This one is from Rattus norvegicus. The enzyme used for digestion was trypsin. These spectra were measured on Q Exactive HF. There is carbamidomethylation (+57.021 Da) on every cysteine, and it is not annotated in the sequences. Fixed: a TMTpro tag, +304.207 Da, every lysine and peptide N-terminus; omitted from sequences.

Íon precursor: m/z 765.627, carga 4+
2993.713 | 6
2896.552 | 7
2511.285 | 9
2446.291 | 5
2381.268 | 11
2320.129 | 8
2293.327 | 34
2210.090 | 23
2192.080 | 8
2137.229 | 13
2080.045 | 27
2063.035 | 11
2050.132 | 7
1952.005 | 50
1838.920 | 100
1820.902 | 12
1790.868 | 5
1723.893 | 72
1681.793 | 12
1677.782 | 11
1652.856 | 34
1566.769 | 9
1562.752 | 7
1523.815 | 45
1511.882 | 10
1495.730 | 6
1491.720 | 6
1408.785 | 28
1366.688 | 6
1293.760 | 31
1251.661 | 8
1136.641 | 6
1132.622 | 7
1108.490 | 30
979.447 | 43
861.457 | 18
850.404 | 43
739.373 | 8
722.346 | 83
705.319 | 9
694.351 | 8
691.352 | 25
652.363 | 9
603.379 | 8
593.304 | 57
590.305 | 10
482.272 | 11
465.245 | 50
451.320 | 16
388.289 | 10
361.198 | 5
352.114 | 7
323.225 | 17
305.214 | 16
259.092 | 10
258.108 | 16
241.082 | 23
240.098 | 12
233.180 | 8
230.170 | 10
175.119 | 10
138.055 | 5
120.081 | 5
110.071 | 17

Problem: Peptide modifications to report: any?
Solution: No.

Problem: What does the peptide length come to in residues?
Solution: Its length is 20 residues.

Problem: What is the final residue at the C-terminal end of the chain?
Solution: That is arginine (R).

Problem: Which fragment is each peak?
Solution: 175.119 -> y1 | 361.198 -> y2 | 590.305 -> y4 | 691.352 -> y5 | 861.457 -> y7 | 1293.760 -> y8 | 1408.785 -> y9 | 1523.815 -> y10 | 1652.856 -> y11 | 1723.893 -> y12 | 1838.920 -> y13 | 1952.005 -> y14 | 694.351 -> y15^3+ | 2210.090 -> y16 | 465.245 -> b1 | 593.304 -> b2 | 722.346 -> b3 | 850.404 -> b4 | 979.447 -> b5 | 1108.490 -> b6 | 1820.902 -> y13-H2O | 2063.035 -> y15-H2O | 2192.080 -> y16-H2O | 2320.129 -> y17-H2O | 705.319 -> b3-NH3 | 240.098 -> int(QE-H2O) | 241.082 -> int(EE-H2O) | 258.108 -> int(QE) | 259.092 -> int(EE) | 305.214 -> cleaved tag

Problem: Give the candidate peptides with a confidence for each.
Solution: CQEQEELDAEDDKGLTTQWR - 99%

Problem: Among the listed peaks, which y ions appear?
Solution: y1, y2, y4, y5, y7, y8, y9, y10, y11, y12, y13, y14, y15 and y16.

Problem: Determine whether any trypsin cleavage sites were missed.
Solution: 1, on the C-terminal side of K13.

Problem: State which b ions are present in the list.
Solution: b1, b2, b3, b4, b5 and b6.

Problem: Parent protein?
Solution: Lymphocyte specific 1, isoform CRA_a (Lsp1, Q4QQV6), residues 10 to 29.